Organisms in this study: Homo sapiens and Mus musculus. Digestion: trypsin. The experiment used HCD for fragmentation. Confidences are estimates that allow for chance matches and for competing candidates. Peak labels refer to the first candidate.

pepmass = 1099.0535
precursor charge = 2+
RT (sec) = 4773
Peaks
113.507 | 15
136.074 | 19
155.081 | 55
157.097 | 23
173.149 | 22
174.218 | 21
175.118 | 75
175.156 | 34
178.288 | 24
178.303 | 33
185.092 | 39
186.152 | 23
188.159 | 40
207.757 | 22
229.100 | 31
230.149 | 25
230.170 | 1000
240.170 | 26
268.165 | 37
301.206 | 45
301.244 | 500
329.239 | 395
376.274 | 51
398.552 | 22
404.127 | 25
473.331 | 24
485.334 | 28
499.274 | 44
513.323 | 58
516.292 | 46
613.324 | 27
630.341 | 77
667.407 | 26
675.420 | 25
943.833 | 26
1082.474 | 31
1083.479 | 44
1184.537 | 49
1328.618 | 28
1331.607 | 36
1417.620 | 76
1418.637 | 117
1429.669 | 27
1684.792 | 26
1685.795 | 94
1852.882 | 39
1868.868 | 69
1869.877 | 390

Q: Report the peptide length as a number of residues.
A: Residue count: 17.

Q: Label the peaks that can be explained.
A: 175.118: y1, 516.292: y4, 630.341: y5, 1082.474: y8, 1417.620: y11, 1684.792: y14, 1868.868: y16, 329.239: b1, 513.323: b3, 667.407: b5, 499.274: y4-17, 613.324: y5-17, 301.244: a1, 485.334: a3, 268.165: internal-PGI, 136.074: imm Y, 230.170: tag ion

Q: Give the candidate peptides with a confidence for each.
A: [TMT6plex]-VPSPGISFTYC[Carbamidomethyl]ENPMIR
Confidence in the match: confident, 99%
Other possibilities: none

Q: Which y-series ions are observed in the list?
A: y1, y4, y5, y8, y11, y14 and y16.

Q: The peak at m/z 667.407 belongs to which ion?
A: m/z: 667.407 | Ion: b5 | Description: the first 5 residues (VPSPG), charge 1+

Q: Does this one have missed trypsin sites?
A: None present.